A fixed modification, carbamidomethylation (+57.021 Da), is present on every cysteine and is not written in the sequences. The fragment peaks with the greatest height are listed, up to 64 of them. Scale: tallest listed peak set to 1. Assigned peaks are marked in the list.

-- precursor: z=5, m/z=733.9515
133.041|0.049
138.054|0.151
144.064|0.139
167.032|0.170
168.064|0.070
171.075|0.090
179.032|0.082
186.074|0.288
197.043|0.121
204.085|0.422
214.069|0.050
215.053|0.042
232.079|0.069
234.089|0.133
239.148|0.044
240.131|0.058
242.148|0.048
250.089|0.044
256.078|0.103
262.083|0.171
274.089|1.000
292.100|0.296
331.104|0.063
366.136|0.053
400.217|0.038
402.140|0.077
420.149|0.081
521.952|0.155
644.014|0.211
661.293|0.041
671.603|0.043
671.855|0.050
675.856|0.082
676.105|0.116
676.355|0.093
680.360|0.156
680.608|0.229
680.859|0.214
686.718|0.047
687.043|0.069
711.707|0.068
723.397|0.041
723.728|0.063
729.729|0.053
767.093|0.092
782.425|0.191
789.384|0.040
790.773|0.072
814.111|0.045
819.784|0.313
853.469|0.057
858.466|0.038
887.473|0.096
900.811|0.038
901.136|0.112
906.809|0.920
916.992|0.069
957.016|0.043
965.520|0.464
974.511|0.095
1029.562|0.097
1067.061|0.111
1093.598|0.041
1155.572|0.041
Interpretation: no reliable match
Observed mass: 3664.721 Da

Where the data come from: Proteolytic enzyme: chymotrypsin. Fragment spectra were generated by HCD and measured on Q Exactive.